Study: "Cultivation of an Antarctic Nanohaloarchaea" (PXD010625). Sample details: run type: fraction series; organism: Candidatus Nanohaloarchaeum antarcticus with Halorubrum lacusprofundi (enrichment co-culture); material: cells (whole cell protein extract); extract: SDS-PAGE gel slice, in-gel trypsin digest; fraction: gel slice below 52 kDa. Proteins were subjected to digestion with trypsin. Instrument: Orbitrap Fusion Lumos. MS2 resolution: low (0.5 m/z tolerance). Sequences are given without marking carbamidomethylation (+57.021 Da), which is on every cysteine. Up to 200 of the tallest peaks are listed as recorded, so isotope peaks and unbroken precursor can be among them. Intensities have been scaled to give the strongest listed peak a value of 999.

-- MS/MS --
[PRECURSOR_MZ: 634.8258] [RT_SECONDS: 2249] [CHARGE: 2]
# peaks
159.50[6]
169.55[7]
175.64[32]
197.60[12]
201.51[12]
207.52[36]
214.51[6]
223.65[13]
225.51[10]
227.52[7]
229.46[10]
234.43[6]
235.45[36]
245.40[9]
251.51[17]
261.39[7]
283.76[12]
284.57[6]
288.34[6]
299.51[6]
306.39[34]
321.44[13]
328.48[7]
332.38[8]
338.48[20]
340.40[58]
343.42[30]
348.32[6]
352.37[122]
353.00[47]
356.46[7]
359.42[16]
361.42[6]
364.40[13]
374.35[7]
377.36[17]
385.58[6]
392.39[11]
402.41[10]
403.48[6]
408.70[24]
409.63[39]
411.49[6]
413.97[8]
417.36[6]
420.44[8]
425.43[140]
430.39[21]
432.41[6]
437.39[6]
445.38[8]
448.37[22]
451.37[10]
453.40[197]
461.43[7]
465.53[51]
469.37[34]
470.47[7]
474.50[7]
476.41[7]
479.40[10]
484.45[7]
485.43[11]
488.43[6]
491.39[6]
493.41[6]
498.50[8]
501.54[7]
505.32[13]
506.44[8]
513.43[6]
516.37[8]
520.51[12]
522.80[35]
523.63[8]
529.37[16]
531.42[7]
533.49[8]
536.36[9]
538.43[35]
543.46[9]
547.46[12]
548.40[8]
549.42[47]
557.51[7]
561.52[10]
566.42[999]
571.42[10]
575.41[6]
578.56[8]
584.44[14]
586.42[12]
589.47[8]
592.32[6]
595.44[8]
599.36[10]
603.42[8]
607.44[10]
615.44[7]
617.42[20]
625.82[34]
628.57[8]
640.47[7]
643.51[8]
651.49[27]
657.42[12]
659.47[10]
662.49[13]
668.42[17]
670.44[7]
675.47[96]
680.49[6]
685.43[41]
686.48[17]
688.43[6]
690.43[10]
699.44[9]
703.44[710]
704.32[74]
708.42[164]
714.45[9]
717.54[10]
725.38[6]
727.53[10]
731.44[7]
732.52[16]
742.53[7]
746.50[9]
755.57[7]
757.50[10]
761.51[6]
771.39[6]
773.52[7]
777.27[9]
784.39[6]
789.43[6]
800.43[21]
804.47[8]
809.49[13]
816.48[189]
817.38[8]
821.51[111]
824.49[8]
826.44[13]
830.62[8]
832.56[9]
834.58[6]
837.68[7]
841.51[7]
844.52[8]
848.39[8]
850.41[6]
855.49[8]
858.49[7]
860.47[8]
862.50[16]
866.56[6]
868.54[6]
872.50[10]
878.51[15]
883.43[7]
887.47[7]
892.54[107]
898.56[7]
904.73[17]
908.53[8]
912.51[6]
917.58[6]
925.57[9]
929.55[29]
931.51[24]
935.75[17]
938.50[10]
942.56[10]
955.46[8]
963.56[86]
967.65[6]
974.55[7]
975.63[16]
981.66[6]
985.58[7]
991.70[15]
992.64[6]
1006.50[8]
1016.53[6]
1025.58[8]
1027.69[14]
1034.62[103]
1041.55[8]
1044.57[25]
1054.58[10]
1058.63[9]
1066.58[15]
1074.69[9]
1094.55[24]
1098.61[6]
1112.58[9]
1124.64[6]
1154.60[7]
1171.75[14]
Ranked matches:
* [-17.0265]-QLDLLHPMYR | 0.99
Error: -1.0 ppm; Explained intensity: 53%; Bonds covered: 7 of 9; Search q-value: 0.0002; Observed mass: 1267.637 Da
Assignments:
| m/z | ion |
|---|---|
| 352.37 | y5^2 or b6^2 |
| 425.43 | a4 |
| 453.40 | b4 |
| 465.53 | y7^2 |
| 469.37 | y3 |
| 470.47 | y3+i |
| 522.80 | y8^2 |
| 538.43 | a5 |
| 566.42 | b5 or y4 |
| 625.82 | precursor-18^2 |
| 675.47 | a6 |
| 703.44 | y5 |
| 704.32 | y5+i |
| 800.43 | b7 |
| 816.48 | y6 |
| 817.38 | y6+i |
| 929.55 | y7 |
| 931.51 | b8 |
| 1044.57 | y8 |
| 1094.55 | b9 |